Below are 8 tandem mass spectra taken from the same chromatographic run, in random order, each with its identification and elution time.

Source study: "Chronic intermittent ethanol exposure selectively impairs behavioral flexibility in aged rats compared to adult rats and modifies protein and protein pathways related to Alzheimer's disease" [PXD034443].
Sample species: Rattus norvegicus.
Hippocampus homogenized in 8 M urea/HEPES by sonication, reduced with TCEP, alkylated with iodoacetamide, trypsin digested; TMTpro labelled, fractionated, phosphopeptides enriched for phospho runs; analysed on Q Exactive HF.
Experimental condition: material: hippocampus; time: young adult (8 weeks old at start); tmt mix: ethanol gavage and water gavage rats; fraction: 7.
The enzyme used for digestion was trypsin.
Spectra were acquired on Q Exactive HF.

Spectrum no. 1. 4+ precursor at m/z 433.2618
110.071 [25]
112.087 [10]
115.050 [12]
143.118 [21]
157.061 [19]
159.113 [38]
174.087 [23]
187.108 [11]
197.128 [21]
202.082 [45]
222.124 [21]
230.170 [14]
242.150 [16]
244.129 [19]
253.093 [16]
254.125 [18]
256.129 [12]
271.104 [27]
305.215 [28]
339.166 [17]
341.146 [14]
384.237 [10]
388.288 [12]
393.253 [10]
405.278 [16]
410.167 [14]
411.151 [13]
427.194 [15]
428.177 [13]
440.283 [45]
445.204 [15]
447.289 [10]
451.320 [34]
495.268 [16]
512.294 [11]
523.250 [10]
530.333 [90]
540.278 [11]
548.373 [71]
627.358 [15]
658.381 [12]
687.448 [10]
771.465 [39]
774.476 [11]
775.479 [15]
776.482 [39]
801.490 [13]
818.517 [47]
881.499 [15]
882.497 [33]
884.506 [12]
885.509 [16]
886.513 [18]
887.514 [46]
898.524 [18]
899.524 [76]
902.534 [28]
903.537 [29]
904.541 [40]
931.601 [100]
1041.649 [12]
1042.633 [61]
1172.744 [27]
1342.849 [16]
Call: NSSVGLIQLNRPK[TMTpro]
Probability correct: 0.99
Peaks accounted for: imm. R-NH3 = 112.087 | a2 = 174.087 | b2 = 202.082 | int SVG = 244.129 | b3-H2O = 271.104 | tag ion = 305.215 | int LNR = 384.237 | b5-H2O = 427.194 | b5-NH3 = 428.177 | b5 = 445.204 | y1 = 451.320 | int QLNR = 512.294 | y6++ = 530.333 | b6-H2O = 540.278 | y2 = 548.373 | y3-NH3 = 687.448 | y4-NH3 = 801.490 | y4 = 818.517 | y5 = 931.601 | y6-NH3 = 1042.633 | y7 = 1172.744 | y9 = 1342.849
Recorded at 56.5 min

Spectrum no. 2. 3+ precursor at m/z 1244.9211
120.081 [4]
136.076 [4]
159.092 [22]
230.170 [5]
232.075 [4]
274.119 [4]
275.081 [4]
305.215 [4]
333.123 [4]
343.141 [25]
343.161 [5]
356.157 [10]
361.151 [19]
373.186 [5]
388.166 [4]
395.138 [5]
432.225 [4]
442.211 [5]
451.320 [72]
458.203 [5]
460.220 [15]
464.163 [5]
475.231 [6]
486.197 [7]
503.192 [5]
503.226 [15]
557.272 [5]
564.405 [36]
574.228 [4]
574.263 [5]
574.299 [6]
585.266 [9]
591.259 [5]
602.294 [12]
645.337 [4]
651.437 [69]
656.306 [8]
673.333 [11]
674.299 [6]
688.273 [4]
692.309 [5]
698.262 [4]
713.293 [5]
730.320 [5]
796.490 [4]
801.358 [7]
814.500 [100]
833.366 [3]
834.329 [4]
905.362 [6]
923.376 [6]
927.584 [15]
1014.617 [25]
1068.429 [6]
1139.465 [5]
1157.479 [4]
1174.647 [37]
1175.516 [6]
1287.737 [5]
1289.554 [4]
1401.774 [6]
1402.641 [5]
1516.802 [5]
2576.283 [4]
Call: SSWVMTC[Carbamidomethyl]AYAPSGNFVAC[Carbamidomethyl]GGLDNIC[Carbamidomethyl]SIYSLK[TMTpro]
Probability correct: 0.99
Peaks accounted for: imm. F = 120.081 | imm. Y = 136.076 | imm. W = 159.092 | int C[Carbamidomethyl]A = 232.075 | int SW = 274.119 | int C[Carbamidomethyl]GG = 275.081 | tag ion = 305.215 | int TC[Carbamidomethyl]A = 333.123 | b3-H2O = 343.141 | int LDN = 343.161 | int PSGN = 356.157 | b3 = 361.151 | int SWV = 373.186 | int NIC[Carbamidomethyl] = 388.166 | int C[Carbamidomethyl]AY = 395.138 | a4 = 432.225 | b4-H2O = 442.211 | y1 = 451.320 | b4 = 460.220 | int MTC[Carbamidomethyl]A = 464.163 | int DNIC[Carbamidomethyl] = 503.192 | int PSGNF = 503.226 | y2 = 564.405 | b5 = 591.259 | int PSGNFV = 602.294 | y3 = 651.437 | b6-H2O = 674.299 | b6 = 692.309 | y4-H2O = 796.490 | y4 = 814.500 | b7-H2O = 834.329 | b8-H2O = 905.362 | b8 = 923.376 | y5 = 927.584 | y6 = 1014.617 | b9-H2O = 1068.429 | b10-H2O = 1139.465 | b10 = 1157.479 | y7 = 1174.647 | y8 = 1287.737 | y9 = 1401.774 | y10 = 1516.802 | y21 = 2576.283
Recorded at 105.2 min

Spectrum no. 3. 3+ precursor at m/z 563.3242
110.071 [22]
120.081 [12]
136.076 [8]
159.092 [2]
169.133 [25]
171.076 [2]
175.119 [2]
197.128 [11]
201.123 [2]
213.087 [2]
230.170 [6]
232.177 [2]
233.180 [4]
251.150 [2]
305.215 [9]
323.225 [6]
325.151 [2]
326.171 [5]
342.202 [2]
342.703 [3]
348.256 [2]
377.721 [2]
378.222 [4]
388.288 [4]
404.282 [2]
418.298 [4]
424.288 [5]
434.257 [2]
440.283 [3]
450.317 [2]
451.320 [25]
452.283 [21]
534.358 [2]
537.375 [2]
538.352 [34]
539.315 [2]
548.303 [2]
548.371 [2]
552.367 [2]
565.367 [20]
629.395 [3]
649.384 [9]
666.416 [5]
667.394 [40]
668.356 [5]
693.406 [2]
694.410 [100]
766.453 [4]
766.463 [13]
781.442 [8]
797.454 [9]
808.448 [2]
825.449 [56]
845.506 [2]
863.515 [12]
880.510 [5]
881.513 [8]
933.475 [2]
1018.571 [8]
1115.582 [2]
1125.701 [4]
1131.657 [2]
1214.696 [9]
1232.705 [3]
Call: [TMTpro]-FIEMPVESK[TMTpro]
Probability correct: 0.99
Peaks accounted for: imm. F = 120.081 | int PV-CO = 169.133 | int PV = 197.128 | tag ion = 305.215 | int PVE = 326.171 | a1 = 424.288 | y1 = 451.320 | b1 = 452.283 | a2 = 537.375 | y2 = 538.352 | b2 = 565.367 | y3-H2O = 649.384 | a3 = 666.416 | y3 = 667.394 | b3 = 694.410 | y4 = 766.463 | a4 = 797.454 | b4 = 825.449 | y5-H2O = 845.506 | y5 = 863.515
Recorded at 87.1 min

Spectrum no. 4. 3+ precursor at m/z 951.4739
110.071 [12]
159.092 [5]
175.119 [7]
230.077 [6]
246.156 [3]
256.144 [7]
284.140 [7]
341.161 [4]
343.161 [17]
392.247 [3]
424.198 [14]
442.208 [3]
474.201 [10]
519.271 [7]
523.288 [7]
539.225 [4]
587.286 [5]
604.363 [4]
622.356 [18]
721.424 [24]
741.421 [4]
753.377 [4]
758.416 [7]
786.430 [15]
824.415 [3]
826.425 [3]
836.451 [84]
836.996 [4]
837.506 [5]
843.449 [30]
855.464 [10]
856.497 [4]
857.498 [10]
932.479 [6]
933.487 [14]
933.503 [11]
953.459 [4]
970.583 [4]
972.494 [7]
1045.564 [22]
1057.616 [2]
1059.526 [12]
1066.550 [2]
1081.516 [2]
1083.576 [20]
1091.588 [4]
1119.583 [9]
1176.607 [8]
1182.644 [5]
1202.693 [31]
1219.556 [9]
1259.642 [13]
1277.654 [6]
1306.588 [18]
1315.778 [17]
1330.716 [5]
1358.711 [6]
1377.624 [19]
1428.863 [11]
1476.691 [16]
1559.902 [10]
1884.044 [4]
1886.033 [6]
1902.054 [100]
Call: [TMTpro]-SMVVDPWGTVVASC[Carbamidomethyl]SEGPGLC[Carbamidomethyl]LAR
Probability correct: 0.99
Peaks accounted for: imm. W = 159.092 | y1 = 175.119 | y2 = 246.156 | int PW-CO = 256.144 | int PW = 284.140 | int PWG = 341.161 | b1 = 392.247 | int PWGT = 442.208 | y4 = 519.271 | b2 = 523.288 | b3 = 622.356 | b4 = 721.424 | y7 = 786.430 | y8-NH3 = 826.425 | b5 = 836.451 | y8 = 843.449 | b6 = 933.503 | y9 = 972.494 | y10 = 1059.526 | a7 = 1091.588 | b7 = 1119.583 | b8 = 1176.607 | y11 = 1219.556 | b9-H2O = 1259.642 | b9 = 1277.654 | y12 = 1306.588 | b10-H2O = 1358.711 | y13 = 1377.624 | y14 = 1476.691
Recorded at 102.0 min

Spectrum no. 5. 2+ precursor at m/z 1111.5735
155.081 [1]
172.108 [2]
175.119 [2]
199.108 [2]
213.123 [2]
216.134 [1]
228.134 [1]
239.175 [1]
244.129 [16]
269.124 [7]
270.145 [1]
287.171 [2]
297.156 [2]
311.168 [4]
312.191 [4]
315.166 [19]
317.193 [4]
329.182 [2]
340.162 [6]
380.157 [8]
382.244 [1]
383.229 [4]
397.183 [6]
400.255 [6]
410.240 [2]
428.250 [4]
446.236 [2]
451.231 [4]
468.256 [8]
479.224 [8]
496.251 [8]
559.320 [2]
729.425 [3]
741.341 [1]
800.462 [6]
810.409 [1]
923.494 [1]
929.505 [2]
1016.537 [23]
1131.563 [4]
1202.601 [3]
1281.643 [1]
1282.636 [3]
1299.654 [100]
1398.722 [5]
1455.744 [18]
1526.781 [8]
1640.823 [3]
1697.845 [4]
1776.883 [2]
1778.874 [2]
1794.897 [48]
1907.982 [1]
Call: SGVALPGNAGVPADSEAGLLEAAR
Probability correct: 0.99
Peaks accounted for: int PG = 155.081 | y1 = 175.119 | a3 = 216.134 | int GVA = 228.134 | b3 = 244.129 | int PGN = 269.124 | a4 = 287.171 | b4-H2O = 297.156 | b4 = 315.166 | y3 = 317.193 | int PGNA = 340.162 | int PGNAG = 397.183 | a5 = 400.255 | b5-H2O = 410.240 | b5 = 428.250 | y4 = 446.236 | int PGNAGV = 496.251 | y5 = 559.320 | y7 = 729.425 | y8 = 800.462 | b11 = 923.494 | y9 = 929.505 | y10 = 1016.537 | y11 = 1131.563 | y12 = 1202.601 | y13-H2O = 1281.643 | y13-NH3 = 1282.636 | y13 = 1299.654 | y14 = 1398.722 | y15 = 1455.744 | y16 = 1526.781 | y17 = 1640.823 | y18 = 1697.845 | y19 = 1794.897 | y20 = 1907.982
Recorded at 86.0 min

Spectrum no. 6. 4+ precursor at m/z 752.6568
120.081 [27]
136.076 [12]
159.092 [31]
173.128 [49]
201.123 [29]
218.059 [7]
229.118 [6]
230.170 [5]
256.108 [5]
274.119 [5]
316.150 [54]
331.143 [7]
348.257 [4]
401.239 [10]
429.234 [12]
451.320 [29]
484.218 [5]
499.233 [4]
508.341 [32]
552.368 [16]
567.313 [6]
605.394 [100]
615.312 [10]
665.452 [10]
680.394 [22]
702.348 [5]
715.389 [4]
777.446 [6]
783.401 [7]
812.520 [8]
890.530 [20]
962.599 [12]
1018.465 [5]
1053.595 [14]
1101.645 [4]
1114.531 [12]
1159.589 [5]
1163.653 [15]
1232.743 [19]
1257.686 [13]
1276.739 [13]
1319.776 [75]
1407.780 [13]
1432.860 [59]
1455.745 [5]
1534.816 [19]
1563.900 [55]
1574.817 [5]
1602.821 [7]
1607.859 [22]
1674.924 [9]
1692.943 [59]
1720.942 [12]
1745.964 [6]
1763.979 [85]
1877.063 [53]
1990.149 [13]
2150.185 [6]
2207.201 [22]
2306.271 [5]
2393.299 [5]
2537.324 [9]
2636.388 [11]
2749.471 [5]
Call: SIDIWSVGC[Carbamidomethyl]ILAEMLSNRPIFPGK[TMTpro]
Probability correct: 0.99
Peaks accounted for: imm. F = 120.081 | imm. W = 159.092 | a2 = 173.128 | b2 = 201.123 | int GC[Carbamidomethyl] = 218.059 | int ID = 229.118 | int WS-H2O = 256.108 | int WS = 274.119 | b3 = 316.150 | int GC[Carbamidomethyl]I = 331.143 | a4 = 401.239 | b4 = 429.234 | y1 = 451.320 | y2 = 508.341 | y3 = 605.394 | b5 = 615.312 | b6 = 702.348 | b7-H2O = 783.401 | y6 = 962.599 | b9 = 1018.465 | y8 = 1232.743 | y9 = 1319.776 | y10 = 1432.860 | y11 = 1563.900 | y12-H2O = 1674.924 | y12 = 1692.943 | y13-H2O = 1745.964 | y13 = 1763.979 | y14 = 1877.063 | y15 = 1990.149 | y16 = 2150.185 | y17 = 2207.201 | y18 = 2306.271 | y19 = 2393.299
Recorded at 107.9 min

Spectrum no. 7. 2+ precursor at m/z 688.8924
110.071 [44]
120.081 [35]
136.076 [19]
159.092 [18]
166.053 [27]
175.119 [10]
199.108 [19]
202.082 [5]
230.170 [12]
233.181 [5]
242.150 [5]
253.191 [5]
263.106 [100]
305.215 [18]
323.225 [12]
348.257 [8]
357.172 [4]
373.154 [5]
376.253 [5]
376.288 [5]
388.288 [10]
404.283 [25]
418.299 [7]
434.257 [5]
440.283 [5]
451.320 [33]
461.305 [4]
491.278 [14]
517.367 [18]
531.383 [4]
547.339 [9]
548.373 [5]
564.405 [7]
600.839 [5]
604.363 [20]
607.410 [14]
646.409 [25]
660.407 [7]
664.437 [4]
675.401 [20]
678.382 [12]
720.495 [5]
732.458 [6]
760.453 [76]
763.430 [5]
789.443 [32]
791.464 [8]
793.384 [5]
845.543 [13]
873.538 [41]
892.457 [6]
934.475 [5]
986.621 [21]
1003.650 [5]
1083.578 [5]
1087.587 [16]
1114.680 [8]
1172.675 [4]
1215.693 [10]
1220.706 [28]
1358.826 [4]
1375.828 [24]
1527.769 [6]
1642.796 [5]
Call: [TMTpro]-VLENILQPM[Oxidation]
Probability correct: 0.99
Peaks accounted for: y1 = 166.053 | y2-CH4SO = 199.108 | y2 = 263.106 | tag ion = 305.215 | y3-H2O = 373.154 | a1 = 376.288 | b1 = 404.283 | b2 = 517.367 | b3 = 646.409 | a4 = 732.458 | b4 = 760.453 | a5 = 845.543 | b5 = 873.538 | b6 = 986.621 | b7 = 1114.680
Recorded at 103.6 min

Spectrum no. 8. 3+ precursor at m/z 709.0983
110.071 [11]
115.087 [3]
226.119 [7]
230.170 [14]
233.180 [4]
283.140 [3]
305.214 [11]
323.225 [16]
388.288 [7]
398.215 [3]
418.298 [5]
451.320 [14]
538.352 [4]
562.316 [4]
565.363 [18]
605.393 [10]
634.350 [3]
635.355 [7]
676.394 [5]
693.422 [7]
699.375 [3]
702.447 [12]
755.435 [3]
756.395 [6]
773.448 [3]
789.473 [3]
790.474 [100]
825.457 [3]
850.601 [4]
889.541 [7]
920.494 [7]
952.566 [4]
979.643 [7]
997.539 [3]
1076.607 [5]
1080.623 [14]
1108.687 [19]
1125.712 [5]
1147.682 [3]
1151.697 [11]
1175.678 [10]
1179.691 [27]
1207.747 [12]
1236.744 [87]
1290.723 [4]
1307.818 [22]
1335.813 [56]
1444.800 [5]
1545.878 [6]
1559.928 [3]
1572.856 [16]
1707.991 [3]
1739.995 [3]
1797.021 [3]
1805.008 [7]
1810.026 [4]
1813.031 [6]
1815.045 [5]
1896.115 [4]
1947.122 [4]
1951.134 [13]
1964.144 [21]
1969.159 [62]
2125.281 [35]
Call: [TMTpro]-LK[TMTpro]EEQVPQNK[TMTpro]
Probability correct: 0.99
Peaks accounted for: int PQ = 226.119 | tag ion = 305.214 | b1 = 418.298 | y1 = 451.320 | y2 = 565.363 | y3-NH3 = 676.394 | y3 = 693.422 | y4-NH3 = 773.448 | y4 = 790.474 | b2 = 850.601 | y5 = 889.541 | b3 = 979.643 | b4 = 1108.687 | b5 = 1236.744 | a6 = 1307.818 | b6 = 1335.813 | y9 = 1707.991 | parent = 2125.281
Recorded at 50.1 min